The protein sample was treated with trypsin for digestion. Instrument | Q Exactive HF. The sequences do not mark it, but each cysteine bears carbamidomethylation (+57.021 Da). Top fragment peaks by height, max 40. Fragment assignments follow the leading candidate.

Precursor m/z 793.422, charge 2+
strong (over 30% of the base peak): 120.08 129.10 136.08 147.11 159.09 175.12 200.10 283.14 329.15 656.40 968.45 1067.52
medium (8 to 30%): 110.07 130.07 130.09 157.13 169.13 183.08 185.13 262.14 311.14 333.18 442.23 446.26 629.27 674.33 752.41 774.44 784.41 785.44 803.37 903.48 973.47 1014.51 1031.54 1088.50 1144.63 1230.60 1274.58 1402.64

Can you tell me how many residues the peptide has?
14 residues long.

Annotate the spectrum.
y_1 = 147.11; y_2 = 262.14; y_7 = 774.44; y_8 = 903.48; y_9 = 1031.54; y_10 = 1144.63; b_2 = 200.10; b_3 = 329.15; b_4 = 442.23; y_1-H2O = 129.10; y_1-NH3 = 130.09; y_9-NH3 = 1014.51; b_2-NH3 = 183.08; b_3-H2O = 311.14; precursor-H2O^2 = 784.41

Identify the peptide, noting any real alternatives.
  AQELLQESVNVLDK (confidence 0.99)

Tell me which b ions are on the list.
b2, b3 and b4.

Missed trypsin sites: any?
None.

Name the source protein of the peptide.
Cap-specific mRNA (nucleoside-2'-O-)-methyltransferase 1 (A0A7M7G8T8), residues 606 to 619 (not unique: other genes encoding it, 1).

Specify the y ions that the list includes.
y1, y2, y7, y8, y9 and y10.